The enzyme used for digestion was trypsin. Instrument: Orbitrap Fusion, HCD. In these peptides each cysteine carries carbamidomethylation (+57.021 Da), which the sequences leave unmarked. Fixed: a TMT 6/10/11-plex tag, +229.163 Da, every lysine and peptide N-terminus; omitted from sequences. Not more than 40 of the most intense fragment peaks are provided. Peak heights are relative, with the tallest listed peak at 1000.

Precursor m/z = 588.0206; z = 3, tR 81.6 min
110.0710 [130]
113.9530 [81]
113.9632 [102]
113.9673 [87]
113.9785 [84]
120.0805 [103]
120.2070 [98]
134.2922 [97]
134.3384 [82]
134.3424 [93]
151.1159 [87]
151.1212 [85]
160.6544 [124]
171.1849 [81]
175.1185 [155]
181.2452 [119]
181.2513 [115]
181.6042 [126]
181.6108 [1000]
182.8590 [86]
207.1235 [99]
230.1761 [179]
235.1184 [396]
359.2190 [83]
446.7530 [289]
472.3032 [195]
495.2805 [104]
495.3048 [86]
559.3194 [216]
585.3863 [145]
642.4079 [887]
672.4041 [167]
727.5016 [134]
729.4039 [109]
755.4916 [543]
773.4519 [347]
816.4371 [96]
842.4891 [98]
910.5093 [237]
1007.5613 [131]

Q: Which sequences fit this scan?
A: ELIGIPHTIVLGDR
Assignment confidence: almost certain

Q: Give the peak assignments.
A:
mz,ion
110.0710,Imm-H
175.1185,y1
207.1235,int. PH-CO
235.1184,int. PH
359.2190,b1
446.7530,y8-H2O 2+
472.3032,b2
495.2805,y9-H2O 2+
495.3048,b7 2+
559.3194,y5
585.3863,b3
642.4079,b4
672.4041,y6
755.4916,b5
773.4519,y7
910.5093,y8
1007.5613,y9

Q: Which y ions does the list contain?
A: y1, y5, y6, y7, y8 and y9.